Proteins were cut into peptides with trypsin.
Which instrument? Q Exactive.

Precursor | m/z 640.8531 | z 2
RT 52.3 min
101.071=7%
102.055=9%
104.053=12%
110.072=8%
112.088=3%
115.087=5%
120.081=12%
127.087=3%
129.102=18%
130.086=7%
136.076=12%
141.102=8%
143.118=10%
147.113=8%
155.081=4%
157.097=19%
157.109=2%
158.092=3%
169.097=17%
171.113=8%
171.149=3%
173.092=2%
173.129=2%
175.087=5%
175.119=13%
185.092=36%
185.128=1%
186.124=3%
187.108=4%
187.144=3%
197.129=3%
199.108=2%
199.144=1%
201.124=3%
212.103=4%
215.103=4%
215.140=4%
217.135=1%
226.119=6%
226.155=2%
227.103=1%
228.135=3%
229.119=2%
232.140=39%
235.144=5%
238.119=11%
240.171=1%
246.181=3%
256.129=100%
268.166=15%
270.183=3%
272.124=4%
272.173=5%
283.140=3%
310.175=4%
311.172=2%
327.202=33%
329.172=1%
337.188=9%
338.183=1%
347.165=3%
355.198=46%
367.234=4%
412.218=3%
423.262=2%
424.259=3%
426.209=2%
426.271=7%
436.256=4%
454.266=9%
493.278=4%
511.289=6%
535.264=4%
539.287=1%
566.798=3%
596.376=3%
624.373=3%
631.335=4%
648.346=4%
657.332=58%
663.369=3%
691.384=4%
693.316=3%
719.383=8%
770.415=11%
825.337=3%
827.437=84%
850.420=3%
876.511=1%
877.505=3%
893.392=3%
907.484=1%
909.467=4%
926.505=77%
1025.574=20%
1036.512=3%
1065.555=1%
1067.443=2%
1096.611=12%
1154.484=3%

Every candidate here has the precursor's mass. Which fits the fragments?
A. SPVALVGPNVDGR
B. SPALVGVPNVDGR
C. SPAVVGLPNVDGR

SPAVVGLPNVDGR (C). Matching the b and y ions to the spectrum gives 10 for A, 10 for B and 16 for C.

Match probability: 99%
Fragment ions: imm(R-NH3) at 112.09, internal-PA-CO at 141.10, internal-AV-CO at 143.12, a2 at 157.10, y1-H2O at 157.11, y1-NH3 at 158.09, internal-PA at 169.10, internal-AV at 171.11, internal-VV-CO at 171.15, y1 at 175.12, b2 at 185.09, internal-VD-CO at 187.11, internal-VV at 199.14, internal-PN at 212.10, internal-VD at 215.10, a3 at 228.14, y2 at 232.14, b3-H2O at 238.12, b3 at 256.13, internal-PAV at 268.17, internal-AVV at 270.18, internal-VDG at 272.12, internal-PNV at 311.17, a4 at 327.20, y6 2+ at 329.17, b4-H2O at 337.19, y3 at 347.17, b4 at 355.20, internal-PAVV at 367.23, a5 at 426.27, b5-H2O at 436.26, b5 at 454.27, b6-H2O at 493.28, b6 at 511.29, a7 at 596.38, b7 at 624.37, y6 at 657.33, y7 at 770.42, y8 at 827.44, y9 at 926.51, y10 at 1025.57, y11 at 1096.61